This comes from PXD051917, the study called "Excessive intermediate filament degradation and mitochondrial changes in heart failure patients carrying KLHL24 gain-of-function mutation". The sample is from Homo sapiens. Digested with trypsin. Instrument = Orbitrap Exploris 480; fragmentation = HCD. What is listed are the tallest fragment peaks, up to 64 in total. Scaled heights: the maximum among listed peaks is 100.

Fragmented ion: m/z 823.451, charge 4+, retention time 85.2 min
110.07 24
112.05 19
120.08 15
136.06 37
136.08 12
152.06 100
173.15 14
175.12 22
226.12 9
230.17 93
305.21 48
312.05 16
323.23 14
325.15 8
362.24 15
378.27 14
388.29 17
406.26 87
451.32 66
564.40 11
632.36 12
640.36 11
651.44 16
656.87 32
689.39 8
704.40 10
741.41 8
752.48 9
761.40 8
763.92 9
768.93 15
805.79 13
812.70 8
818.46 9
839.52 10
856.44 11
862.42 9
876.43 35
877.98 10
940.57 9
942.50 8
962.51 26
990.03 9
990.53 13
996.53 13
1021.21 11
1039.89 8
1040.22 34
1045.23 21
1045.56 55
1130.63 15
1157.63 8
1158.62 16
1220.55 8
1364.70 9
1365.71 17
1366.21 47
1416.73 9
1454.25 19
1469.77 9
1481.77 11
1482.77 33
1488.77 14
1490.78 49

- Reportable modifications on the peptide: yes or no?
  Yes. To be listed: a TMTpro tag on the N-terminus, a TMTpro tag on K7 and a TMTpro tag on K21.

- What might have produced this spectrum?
  (tmtpro)-TPEEDVK(tmtpro)EVEVDRSETSTSLK(tmtpro) [confident]

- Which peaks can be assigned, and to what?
  451.32	y1
564.40	y2
651.44	y3
752.48	y4
839.52	y5
940.57	y6
656.87	y9²⁺
763.92	y11²⁺
877.98	y13²⁺
942.50	y14²⁺
805.79	y16³⁺
962.51	y20³⁺
406.26	b1
632.36	b3
761.40	b4
876.43	b5
704.40	b7²⁺
768.93	b8²⁺
818.46	b9²⁺
990.03	b12²⁺
378.27	a1
305.21	whole tag
990.53	b12²⁺ 13C